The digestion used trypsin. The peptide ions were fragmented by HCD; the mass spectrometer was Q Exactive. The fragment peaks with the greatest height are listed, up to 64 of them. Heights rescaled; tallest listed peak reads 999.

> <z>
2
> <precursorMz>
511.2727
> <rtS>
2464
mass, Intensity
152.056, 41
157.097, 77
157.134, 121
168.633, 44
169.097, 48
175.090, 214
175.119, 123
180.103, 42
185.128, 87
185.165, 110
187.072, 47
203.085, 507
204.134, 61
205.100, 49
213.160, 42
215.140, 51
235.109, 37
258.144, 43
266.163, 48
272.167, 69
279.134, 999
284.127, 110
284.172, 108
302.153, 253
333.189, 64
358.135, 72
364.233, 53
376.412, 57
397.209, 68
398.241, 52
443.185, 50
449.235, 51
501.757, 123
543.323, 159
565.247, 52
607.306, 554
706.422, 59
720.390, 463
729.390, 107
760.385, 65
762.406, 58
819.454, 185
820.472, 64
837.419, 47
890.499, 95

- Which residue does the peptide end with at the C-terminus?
  Lysine, K.

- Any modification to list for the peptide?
  No, none to report.

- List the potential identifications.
  MAVLGTTGSGK
Estimated confidence: almost certain, 99%

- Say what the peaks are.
  175.090 [a2] | 185.165 [int(VL-CO)] | 203.085 [b2] | 204.134 [y2] | 213.160 [int(VL)] | 302.153 [b3] | 449.235 [y5] | 607.306 [y7] | 720.390 [y8] | 819.454 [y9] | 890.499 [y10]

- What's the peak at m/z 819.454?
  m/z 819.454 corresponds to y9, i.e. the last 9 residues (VLGTTGSGK), charge 1+.